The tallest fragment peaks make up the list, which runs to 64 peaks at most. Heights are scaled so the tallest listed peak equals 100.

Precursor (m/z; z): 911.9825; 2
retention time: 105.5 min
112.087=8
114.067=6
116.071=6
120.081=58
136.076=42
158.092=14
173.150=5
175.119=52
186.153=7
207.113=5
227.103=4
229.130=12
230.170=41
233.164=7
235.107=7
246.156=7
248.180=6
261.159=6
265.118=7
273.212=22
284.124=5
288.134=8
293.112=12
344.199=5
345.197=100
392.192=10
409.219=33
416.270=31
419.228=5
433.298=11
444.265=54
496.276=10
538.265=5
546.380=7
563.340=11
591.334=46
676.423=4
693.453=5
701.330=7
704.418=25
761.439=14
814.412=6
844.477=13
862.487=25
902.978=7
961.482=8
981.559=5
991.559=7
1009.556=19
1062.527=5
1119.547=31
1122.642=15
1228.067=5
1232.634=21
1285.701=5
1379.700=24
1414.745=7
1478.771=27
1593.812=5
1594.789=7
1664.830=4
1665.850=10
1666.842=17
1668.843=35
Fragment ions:
imm. R-NH3: 112.087
imm. F: 120.081
imm. Y: 136.076
y1-NH3: 158.092
y1: 175.119
internal YA-CO: 207.113
y2-NH3: 229.130
cleaved tag: 230.170
internal FL-CO: 233.164
internal YA: 235.107
y2: 246.156
internal FL: 261.159
internal YE-CO: 265.118
internal YE: 293.112
b1: 345.197
y3-NH3: 392.192
y3: 409.219
a2: 416.270
internal FLGT: 419.228
b2: 444.265
y4: 538.265
a3: 563.340
b3: 591.334
a4: 676.423
y5: 701.330
b4: 704.418
b5: 761.439
y6: 814.412
b6-H2O: 844.477
b6: 862.487
p-H2O(2+): 902.978
y7: 961.482
a7: 981.559
b7: 1009.556
y8: 1062.527
y9: 1119.547
b8: 1122.642
y10: 1232.634
b9: 1285.701
y11: 1379.700
b10: 1414.745
y12: 1478.771
Interpretation: (tmt)-DVFLGTFLYEYAR [very high]
Mods: a TMT 6/10/11-plex tag on the N-terminus; Formula: C85[13C]4H128N17[15N]O23; Theoretical neutral mass: 1821.9504 Da; Precursor mass error: +0.0 ppm; Share of listed intensity explained: 81%; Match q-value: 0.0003; Protein match: Albumin (ALB, P49822); Location: 348-360; Protein's organism: Canis lupus; Measured neutral mass: 1821.950 Da; Residues the ladder does not order: none

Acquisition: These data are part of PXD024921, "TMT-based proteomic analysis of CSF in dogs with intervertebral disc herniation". Organism: Canis lupus familiaris. The study profiles cerebrospinal fluid proteins in dogs with intervertebral disc herniation and in healthy control dogs, to find disease-related proteins and pathways. Nine affected and six healthy dogs were labelled with TMT 10-plex across two multiplexed experiments, each including a pooled internal standard. Metabolomics was done separately. Proteins were digested with trypsin. Acquisition was done on Q Exactive Plus.